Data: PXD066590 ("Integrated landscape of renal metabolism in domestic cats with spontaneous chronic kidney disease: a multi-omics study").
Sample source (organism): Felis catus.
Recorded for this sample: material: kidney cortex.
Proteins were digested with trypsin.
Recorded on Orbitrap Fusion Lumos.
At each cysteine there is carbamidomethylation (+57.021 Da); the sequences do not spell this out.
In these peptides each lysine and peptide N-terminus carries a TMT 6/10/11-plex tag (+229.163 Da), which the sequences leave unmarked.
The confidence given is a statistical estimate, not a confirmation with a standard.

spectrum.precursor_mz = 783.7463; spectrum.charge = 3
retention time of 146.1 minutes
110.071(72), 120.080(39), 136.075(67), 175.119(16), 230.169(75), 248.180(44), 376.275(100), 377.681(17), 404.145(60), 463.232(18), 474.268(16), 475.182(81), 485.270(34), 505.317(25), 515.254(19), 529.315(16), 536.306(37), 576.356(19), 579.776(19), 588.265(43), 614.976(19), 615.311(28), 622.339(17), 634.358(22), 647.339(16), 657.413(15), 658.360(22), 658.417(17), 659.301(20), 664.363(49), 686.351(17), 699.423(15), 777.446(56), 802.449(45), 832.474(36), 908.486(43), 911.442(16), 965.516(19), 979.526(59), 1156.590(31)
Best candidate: GLEEENQELLMSLEEK - good, 90%
PTMs: only the fixed ones | Elemental formula: C95[13C]8H171N21[15N]2O36S | Calculated monoisotopic mass: 2348.2187 Da | Precursor error: -0.7 ppm | Matched intensity: 20% | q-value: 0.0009 | From protein: IF rod domain-containing protein (NES, A0ABI7WPZ5) | Location: 592-607 | Species: Felis catus | Stretches of unproven order: G1-E3, E5-L10, M11-L13
Explained peaks: 230.169 (whole tag), 376.275 (y1), 505.317 (y2), 529.315 (b3), 634.358 (y3), 658.360 (b4), 965.516 (y6)